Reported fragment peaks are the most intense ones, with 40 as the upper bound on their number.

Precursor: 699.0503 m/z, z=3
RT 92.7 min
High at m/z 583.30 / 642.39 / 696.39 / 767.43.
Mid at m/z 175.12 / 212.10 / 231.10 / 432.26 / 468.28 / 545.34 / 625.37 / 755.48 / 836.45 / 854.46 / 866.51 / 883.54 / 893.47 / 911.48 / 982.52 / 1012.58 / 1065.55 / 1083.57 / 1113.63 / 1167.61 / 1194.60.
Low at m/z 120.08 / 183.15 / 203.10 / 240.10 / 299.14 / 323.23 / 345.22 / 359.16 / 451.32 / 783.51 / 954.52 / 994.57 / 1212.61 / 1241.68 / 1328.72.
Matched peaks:
175.12	y1
203.10	int TE-CO
231.10	int TE
345.22	y3
359.16	int TEQ
432.26	y4
468.28	b1
545.34	y5
583.30	b2
625.37	y6-NH3
642.39	y6
696.39	b3
755.48	y7
767.43	b4
836.45	b5-H2O
854.46	b5
866.51	y8-NH3
883.54	y8
893.47	b6-H2O
911.48	b6
954.52	a7
982.52	b7
994.57	y9-H2O
1012.58	y9
1065.55	b8-H2O
1083.57	b8
1113.63	y10
1194.60	b9-H2O
1212.61	b9
1241.68	y12
1328.72	y13
First choice: (tmtpro)-YDLASGATEQLPLSGLR (0.99)
Modifications: a TMTpro tag on the N-terminus | Precursor mass error: +0.4 ppm | Cleavages seen: 15 of 16 | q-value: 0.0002 | Protein: Sortilin-related receptor (Sorl1, P0DSP1) | Protein positions: 772-788 | Protein's organism: Rattus norvegicus | Neutral mass: 2094.129 Da | Residues whose order the peaks leave open: G15-L16

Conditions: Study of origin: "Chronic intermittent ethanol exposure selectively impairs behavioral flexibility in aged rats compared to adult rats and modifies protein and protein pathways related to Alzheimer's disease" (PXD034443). The sample is from Rattus norvegicus. Recorded for this sample: material: hippocampus; time: young adult (8 weeks old at start); tmt mix: ethanol gavage and water gavage rats; fraction: 2. Digest: trypsin. MS used: Q Exactive HF.